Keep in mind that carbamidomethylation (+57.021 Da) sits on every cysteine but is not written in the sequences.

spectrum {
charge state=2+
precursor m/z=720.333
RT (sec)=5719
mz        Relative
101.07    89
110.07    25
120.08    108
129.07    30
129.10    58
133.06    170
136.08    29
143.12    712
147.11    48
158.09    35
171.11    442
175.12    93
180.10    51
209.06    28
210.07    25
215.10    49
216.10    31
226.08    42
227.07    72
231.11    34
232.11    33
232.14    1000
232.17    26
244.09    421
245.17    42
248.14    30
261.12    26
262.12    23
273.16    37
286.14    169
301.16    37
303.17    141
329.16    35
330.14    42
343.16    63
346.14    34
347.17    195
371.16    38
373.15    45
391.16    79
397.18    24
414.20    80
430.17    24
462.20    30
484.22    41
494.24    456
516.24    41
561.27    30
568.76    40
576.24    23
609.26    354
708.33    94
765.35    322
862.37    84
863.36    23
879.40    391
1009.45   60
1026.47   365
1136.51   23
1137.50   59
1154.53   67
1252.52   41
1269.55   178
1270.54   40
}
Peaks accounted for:
Imm-Q: 101.07
Imm-F: 120.08
a2: 143.12
y1-NH3: 158.09
b2: 171.11
y1: 175.12
internal-VD: 215.10
internal-DQ-CO: 216.10
y2: 232.14
internal-DQ: 244.09
internal-FN: 262.12
b3: 286.14
y3-H2O: 329.16
y3-NH3: 330.14
internal-VDQ: 343.16
y3: 347.17
internal-DQF: 391.16
b4-NH3: 397.18
b4: 414.20
y4: 494.24
b5: 561.27
y10-H2O^2: 568.76
y5: 609.26
y6: 708.33
y7: 765.35
y8-NH3: 862.37
y8: 879.40
y9: 1026.47
y10-H2O: 1136.51
y10-NH3: 1137.50
y10: 1154.53
y11-NH3: 1252.52
y11: 1269.55
Rank 1: AVDQFNGVDFN(deam)GR
Est. probability: 0.99
Other possibilities: none close
PTMs: deamidation on N11
Molecular formula: C62H90N18O22
Calculated monoisotopic mass: 1438.6477 Da
Share of listed intensity explained: 82%
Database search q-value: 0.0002

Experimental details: The study's record names Caenorhabditis elegans and Homo sapiens. The proteins underwent trypsin digestion. Tandem mass spectra were obtained on Q Exactive HF by means of HCD fragmentation.